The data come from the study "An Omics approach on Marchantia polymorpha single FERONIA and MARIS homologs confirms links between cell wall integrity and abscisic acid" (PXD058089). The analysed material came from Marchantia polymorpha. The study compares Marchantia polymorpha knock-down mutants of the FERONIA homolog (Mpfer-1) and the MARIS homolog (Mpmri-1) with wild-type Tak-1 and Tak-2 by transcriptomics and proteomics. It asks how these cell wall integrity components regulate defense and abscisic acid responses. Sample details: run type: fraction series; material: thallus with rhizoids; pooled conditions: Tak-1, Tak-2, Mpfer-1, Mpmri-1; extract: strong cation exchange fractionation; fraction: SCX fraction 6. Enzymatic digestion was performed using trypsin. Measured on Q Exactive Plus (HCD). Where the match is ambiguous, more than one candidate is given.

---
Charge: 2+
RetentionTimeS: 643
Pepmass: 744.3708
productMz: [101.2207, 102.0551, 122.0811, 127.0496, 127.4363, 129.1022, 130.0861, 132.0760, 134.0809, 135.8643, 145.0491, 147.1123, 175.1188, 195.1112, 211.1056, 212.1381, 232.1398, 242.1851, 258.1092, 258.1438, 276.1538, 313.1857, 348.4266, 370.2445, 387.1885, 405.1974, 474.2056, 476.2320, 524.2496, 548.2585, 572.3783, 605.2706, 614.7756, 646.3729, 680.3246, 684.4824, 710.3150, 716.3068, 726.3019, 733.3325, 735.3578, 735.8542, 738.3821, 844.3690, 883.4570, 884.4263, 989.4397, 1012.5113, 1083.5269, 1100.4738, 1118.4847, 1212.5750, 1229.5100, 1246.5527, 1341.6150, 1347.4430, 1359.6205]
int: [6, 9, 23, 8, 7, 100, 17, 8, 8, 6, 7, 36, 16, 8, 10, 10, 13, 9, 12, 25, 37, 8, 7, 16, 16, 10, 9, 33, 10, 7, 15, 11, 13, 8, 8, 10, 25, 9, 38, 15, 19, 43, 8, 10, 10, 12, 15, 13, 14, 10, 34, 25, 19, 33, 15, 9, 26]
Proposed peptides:
  KLQEQQQEAEEK (prob. 99%)
Formula: C61H102N18O25; Calculated mass: 1486.7264 Da; Precursor error: +0.5 ppm; Cleavages seen: 10 of 11; Stretches of unproven order: none
Interpreted peaks: 147.11 y1; 276.15 y2; 405.20 y3; 476.23 y4; 605.27 y5; 733.33 y6; 989.44 y8; 1118.48 y9; 1246.55 y10; 1359.62 y11; 680.32 y11++; 242.19 b2; 370.24 b3; 883.46 b7; 1012.51 b8; 1083.53 b9; 1212.58 b10; 1341.62 b11; 129.10 y1-H2O; 130.09 y1-NH3; 258.14 y2-H2O; 387.19 y3-H2O; 716.31 y6-NH3; 844.37 y7-NH3; 1100.47 y9-H2O; 1229.51 y10-NH3; 614.78 y10-H2O++; 738.38 b6-NH3; 735.36 precursor-H2O++; 735.85 precursor-NH3++; 258.11 internal-QE; 102.06 imm. E